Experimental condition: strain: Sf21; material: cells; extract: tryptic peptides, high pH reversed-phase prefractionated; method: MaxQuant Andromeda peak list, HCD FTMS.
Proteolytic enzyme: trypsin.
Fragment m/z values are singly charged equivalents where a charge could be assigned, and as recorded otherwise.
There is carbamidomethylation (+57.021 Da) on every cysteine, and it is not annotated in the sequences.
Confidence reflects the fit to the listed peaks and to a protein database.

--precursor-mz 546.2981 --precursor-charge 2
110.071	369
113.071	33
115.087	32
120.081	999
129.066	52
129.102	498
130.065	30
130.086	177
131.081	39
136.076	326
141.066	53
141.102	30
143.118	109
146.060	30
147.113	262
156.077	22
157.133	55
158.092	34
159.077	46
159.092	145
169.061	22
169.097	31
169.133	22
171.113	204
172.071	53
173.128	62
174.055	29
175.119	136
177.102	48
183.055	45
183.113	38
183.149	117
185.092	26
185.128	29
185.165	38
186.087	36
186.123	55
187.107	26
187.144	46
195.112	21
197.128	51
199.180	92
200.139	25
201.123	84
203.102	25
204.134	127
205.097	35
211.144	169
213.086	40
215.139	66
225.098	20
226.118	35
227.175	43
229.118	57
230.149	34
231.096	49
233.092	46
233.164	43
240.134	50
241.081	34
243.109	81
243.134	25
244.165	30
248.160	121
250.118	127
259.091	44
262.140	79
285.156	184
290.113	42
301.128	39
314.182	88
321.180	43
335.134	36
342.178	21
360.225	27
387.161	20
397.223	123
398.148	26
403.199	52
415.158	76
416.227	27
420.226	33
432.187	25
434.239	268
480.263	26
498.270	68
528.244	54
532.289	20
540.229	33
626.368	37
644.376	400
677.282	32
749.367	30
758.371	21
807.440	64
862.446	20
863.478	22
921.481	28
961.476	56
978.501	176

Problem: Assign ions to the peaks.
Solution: 129.102 -> y1-H2O | 644.376 -> y5 | 136.076 -> Y immonium | 434.239 -> y3 | 147.113 -> y1 | 171.113 -> b2 | 285.156 -> b3 | 130.086 -> y1-NH3 | 978.501 -> y8 | 159.092 -> W immonium | 397.223 -> int. PLW | 248.160 -> y2 | 143.118 -> a2 | 314.182 -> y5-NH3 2+ | 498.270 -> int. PLWT | 807.440 -> y6 | 961.476 -> y8-NH3 | 528.244 -> b5-NH3 | 626.368 -> y5-H2O | 335.134 -> int. GNY | 230.149 -> y2-H2O | 921.481 -> y7 | 416.227 -> y3-H2O | 432.187 -> int. GNYP

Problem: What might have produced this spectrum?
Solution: IGNYPLWTK - 99%

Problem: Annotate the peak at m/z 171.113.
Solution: m/z: 171.113 | Ion: b2 | Description: the first 2 residues (IG), charge 1+

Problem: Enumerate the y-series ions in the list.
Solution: y1, y2, y3, y5, y6, y7 and y8.

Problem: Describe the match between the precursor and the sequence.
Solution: The mass error is +0.5 ppm, as the calculated m/z is 546.2978.

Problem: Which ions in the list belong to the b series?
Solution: b2 and b3.